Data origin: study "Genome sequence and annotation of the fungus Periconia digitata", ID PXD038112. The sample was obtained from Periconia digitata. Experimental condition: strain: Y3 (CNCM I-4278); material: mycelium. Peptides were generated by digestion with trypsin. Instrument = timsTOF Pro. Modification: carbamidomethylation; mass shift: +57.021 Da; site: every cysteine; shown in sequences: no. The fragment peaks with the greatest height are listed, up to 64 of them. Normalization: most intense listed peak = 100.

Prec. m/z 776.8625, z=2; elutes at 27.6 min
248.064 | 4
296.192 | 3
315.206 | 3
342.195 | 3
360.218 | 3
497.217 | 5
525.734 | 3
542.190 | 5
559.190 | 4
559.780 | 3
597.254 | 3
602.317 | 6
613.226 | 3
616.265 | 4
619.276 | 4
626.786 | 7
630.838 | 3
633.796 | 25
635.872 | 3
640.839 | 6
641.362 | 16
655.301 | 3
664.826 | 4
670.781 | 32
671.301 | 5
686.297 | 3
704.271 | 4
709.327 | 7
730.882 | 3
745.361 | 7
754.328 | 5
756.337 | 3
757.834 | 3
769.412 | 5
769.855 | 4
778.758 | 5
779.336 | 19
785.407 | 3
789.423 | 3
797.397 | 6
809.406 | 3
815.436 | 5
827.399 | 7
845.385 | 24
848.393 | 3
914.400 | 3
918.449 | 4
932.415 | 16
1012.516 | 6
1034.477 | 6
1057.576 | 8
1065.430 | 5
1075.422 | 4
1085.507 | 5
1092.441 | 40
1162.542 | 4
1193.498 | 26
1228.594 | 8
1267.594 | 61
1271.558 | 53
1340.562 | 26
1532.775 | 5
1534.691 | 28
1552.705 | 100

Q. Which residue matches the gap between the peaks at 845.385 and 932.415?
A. The spacing of 87.030 matches serine (S), whose residue mass is 87.032.

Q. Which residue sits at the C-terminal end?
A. Lysine, symbol K.

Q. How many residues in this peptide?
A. The peptide is 13 residues long.

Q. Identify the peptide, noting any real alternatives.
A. IVFTCSPIDEDEK - near certain, 99%

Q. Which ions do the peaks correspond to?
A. {"1552.705": "precursor", "1092.441": "y9", "670.781": "y11^2+", "1193.498": "y10", "1340.562": "y11", "845.385": "y7", "932.415": "y8", "1075.422": "y9-NH3", "1162.542": "b10", "914.400": "y8-H2O", "597.254": "y10^2+"}

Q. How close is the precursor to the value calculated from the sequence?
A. We calculate m/z 776.8636, so the error is -1.4 ppm.